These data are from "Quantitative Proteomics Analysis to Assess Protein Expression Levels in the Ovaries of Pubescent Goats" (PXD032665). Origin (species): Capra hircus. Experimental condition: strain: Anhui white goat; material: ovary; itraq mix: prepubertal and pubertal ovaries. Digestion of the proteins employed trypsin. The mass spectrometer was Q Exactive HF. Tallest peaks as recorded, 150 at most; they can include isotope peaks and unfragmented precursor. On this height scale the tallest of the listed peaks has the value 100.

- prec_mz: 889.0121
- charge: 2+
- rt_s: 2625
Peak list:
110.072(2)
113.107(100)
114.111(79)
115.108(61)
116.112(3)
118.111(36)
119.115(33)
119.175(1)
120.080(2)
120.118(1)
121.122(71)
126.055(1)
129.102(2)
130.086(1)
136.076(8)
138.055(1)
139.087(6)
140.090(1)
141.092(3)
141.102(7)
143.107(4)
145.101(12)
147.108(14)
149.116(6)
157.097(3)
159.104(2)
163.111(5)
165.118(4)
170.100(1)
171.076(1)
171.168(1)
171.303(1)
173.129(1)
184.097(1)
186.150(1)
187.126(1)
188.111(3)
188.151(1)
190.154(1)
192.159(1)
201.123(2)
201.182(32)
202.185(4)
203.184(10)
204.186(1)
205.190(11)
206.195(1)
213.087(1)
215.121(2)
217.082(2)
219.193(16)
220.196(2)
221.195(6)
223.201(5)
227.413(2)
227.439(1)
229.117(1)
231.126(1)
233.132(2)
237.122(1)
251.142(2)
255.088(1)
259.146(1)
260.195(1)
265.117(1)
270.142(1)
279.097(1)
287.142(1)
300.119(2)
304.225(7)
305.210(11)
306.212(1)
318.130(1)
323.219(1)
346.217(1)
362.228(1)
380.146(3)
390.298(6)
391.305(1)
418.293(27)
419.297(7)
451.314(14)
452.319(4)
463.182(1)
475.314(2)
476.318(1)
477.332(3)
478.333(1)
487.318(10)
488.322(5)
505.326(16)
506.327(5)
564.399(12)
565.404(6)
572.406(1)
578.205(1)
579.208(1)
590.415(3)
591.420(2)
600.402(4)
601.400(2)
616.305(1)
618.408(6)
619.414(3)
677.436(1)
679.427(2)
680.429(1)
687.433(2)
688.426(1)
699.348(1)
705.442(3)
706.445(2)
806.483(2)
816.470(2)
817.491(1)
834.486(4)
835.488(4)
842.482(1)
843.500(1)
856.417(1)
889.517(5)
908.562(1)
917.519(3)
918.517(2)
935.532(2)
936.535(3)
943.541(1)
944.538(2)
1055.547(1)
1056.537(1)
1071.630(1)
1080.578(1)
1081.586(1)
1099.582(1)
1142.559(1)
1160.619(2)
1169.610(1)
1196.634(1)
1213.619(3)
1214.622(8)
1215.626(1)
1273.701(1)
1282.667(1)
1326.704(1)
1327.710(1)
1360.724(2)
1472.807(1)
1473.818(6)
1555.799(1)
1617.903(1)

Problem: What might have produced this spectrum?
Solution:
- [iTRAQ8plex]-LSISETYDLK[iTRAQ8plex]: 0.99

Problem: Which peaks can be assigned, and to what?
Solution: {"113.11": "tag reporter", "114.11": "tag reporter", "115.11": "tag reporter", "116.11": "tag reporter", "118.11": "tag reporter", "119.12": "tag reporter", "120.12": "tag reporter", "121.12": "tag reporter", "136.08": "Y immonium", "300.12": "SET-H2O internal", "305.21": "intact tag", "306.21": "intact tag M+1", "318.13": "SET internal", "380.15": "TYD internal", "390.30": "a1", "391.31": "a1 M+1", "418.29": "b1", "419.30": "b1 M+1", "451.31": "y1", "452.32": "y1 M+1", "477.33": "a2", "478.33": "a2 M+1", "487.32": "b2-H2O", "488.32": "b2-H2O M+1", "505.33": "b2", "506.33": "b2 M+1", "564.40": "y2", "565.40": "y2 M+1", "590.42": "a3", "591.42": "a3 M+1", "600.40": "b3-H2O", "601.40": "b3-H2O M+1", "618.41": "b3", "619.41": "b3 M+1", "679.43": "y3", "680.43": "y3 M+1", "687.43": "b4-H2O", "705.44": "b4", "706.45": "b4 M+1", "806.48": "a5", "816.47": "b5-H2O", "834.49": "b5", "835.49": "b5 M+1", "842.48": "y4", "917.52": "b6-H2O", "918.52": "b6-H2O M+1", "935.53": "b6", "943.54": "y5", "1055.55": "y6-NH3", "1080.58": "b7-H2O", "1081.59": "b7-H2O M+1", "1213.62": "b8", "1326.70": "b9", "1327.71": "b9 M+1"}

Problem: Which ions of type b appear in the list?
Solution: b1, b2, b3, b4, b5, b6, b8 and b9.